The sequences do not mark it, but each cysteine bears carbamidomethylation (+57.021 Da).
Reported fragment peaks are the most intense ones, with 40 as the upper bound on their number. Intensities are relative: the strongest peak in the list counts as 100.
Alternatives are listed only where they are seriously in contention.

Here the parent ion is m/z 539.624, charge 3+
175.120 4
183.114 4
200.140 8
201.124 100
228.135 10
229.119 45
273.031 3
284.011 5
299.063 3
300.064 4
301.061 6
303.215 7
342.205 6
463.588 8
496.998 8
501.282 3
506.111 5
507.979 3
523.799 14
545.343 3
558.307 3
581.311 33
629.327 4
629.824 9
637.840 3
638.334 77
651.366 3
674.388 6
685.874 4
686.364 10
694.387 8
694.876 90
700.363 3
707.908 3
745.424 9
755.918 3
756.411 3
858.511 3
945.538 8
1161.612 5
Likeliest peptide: DIINN(+0.98)TSLAELEKR
Reliability: very strong
PTMs: deamidation on N5 | Elemental formula: C68H117N19O26 | Intensity explained: 87% | Bonds covered: 12 of 13 | Protein: Poly(A)-specific ribonuclease PARN (PARN, O95453) | Location: 336-349 | Precursor neutral mass: 1615.850 Da
Ion assignments: 175.120 y1; 303.215 y2; 545.343 y4; 674.388 y5; 745.424 y6; 858.511 y7; 945.538 y8; 523.799 y9^2; 1161.612 y10; 581.311 y10^2; 638.334 y11^2; 694.876 y12^2; 463.588 y12^3; 501.282 y13^3; 229.119 b2; 342.205 b3; 629.327 y11-H2O^2; 629.824 y11-NH3^2; 685.874 y12-H2O^2; 686.364 y12-NH3^2; 201.124 a2; 200.140 int. IN-CO; 228.135 int. IN

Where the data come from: Organism of origin: Homo sapiens. Digestion of the proteins employed trypsin. Fragmentation: HCD.